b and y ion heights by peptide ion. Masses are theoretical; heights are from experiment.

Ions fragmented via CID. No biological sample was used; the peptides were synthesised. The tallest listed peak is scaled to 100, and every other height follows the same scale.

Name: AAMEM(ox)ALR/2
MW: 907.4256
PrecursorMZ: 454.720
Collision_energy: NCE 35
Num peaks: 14
143.08 2 b2
175.12 7 y1
274.12 1 b3
288.20 9 y2
359.24 17 y3
383.68 100 y6++
403.16 1 b4
419.20 20 y7++
506.28 3 y4
550.20 7 b5
621.24 8 b6
635.32 7 y5
734.32 9 b7
766.36 17 y6

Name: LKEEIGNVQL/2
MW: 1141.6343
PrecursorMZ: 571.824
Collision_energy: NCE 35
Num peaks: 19
242.19 26 b2
260.16 17 y2
359.23 9 y3
371.23 5 b3
442.25 7 b8++
473.27 5 y4
500.27 24 b4
506.28 100 b9++
515.28 15 y9++
530.29 43 y5
613.36 57 b5
643.38 16 y6
670.38 7 b6
772.42 3 y7
784.42 12 b7
883.49 36 b8
901.46 15 y8
1011.55 11 b9
1029.56 2 y9

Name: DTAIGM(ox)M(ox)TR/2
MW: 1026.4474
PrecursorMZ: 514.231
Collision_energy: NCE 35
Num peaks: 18
175.12 3 y1
217.08 3 b2
276.17 3 y2
288.12 24 b3
314.13 1 y5++
370.68 15 y6++
401.20 29 b4
406.19 38 y7++
423.20 4 y3
456.72 3 y8++
458.22 5 b5
570.24 8 y4
605.26 2 b6
627.26 100 y5
740.34 22 y6
752.30 2 b7
811.38 8 y7
853.34 3 b8

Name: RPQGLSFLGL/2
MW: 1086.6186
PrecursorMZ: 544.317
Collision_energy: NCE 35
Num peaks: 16
189.12 10 y2
254.16 3 b2
302.21 5 y3
382.22 2 b3
393.72 4 b7++
449.28 6 y4
450.26 24 b8++
478.77 100 b9++
536.31 4 y5
552.33 6 b5
639.36 6 b6
706.41 2 y7
786.43 18 b7
834.47 4 y8
899.51 33 b8
956.53 10 b9

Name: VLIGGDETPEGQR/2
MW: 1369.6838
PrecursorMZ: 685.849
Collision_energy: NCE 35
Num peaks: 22
213.16 7 b2
303.18 1 y2
326.24 6 b3
360.20 8 y3
383.27 4 b4
440.29 2 b5
466.21 1 y8++
489.24 2 y4
523.23 3 y10++
555.31 10 b6
579.77 100 y11++
586.29 67 y5
636.31 6 y12++
785.40 28 b8
816.38 12 y7
931.41 10 y8
988.43 20 y9
1011.50 5 b10
1045.45 56 y10
1068.52 2 b11
1158.54 15 y11
1196.58 3 b12

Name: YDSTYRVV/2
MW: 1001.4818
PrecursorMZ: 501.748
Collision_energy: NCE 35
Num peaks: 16
217.15 6 y2
279.10 63 b2
362.70 3 y6++
366.13 10 b3
373.26 12 y3
393.67 3 b6++
420.22 5 y7++
443.21 32 b7++
467.18 8 b4
536.32 35 y4
630.24 3 b5
637.37 19 y5
724.40 100 y6
786.34 12 b6
839.43 7 y7
885.41 14 b7

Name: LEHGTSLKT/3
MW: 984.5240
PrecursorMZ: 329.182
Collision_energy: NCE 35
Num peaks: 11
120.07 56 y1
224.64 6 y4++
269.63 6 b5++
275.17 28 y5++
313.15 6 b6++
361.24 6 y3
372.21 6 y7++
380.19 6 b3
433.74 100 b8++
437.21 44 b4
448.28 17 y4